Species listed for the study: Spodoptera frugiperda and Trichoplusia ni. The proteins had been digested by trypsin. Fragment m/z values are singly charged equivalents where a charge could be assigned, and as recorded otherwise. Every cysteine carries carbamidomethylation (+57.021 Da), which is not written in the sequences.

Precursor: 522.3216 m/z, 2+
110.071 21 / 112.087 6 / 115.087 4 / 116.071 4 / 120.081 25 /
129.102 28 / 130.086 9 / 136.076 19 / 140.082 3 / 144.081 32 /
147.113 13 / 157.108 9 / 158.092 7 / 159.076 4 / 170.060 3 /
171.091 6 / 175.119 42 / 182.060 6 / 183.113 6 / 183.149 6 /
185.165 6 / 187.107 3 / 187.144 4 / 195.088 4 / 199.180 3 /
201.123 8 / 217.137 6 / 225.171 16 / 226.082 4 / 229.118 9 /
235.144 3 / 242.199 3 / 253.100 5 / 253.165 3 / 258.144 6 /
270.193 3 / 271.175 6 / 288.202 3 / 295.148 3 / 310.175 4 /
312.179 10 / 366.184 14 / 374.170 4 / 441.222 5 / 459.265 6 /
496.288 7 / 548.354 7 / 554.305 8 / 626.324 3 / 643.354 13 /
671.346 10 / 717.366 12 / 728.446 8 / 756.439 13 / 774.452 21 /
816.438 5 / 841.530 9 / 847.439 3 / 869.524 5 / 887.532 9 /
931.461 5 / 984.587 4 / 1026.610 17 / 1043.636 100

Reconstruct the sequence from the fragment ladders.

Precursor at m/z 522.3216 and 2+, hence neutral mass 1042.629 Da.

y series, C-terminal residue first, counted from water plus a proton (19.018):
y1 175.119: +156.101 = R
y2 288.202: +113.083 = L/I
y4 548.354: +260.152 = possibly F + L/I
y6 774.452: +226.098 = possibly E + P
y7 887.532: +113.080 = L/I
The last y ion falls 156.10 short of MH+, which corresponds to R

b fragments, read from the N-terminus, starting with one proton (1.007):
b2 270.193: +269.186 = possibly L/I + R
b4 496.288: +226.095 = possibly E + P
b5 643.354: +147.066 = F
b6 756.439: +113.085 = L/I
b7 869.524: +113.085 = L/I
MH+ minus water minus the last b ion: 156.10 = R

That gives RL[226.095 Da]FLLR; these steps do not settle the rest. L = Leu or Ile.

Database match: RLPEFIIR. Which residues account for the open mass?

226.095 = PE (calculated 226.095)
Calculated mass 1042.629 Da; observed 1042.629 Da.

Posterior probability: 0.99
Peak identities: y1 +R = 175.119; y2 +I = 288.202; y4 +FI = 548.354; y6 +PE = 774.452; y7 +L = 887.532; b2 +RL = 270.193; b4 +PE = 496.288; b5 +F = 643.354; b6 +I = 756.439; b7 +I = 869.524; y1-H2O = 157.108; y1-NH3 = 158.092; y2-NH3 = 271.175; b2-NH3 = 253.165; b5-NH3 = 626.324; a2 = 242.199; a6 = 728.446; a7 = 841.530; precursor = 1043.636; int(PEF) = 374.170; Imm-R-NH3 = 112.087; Imm-F = 120.081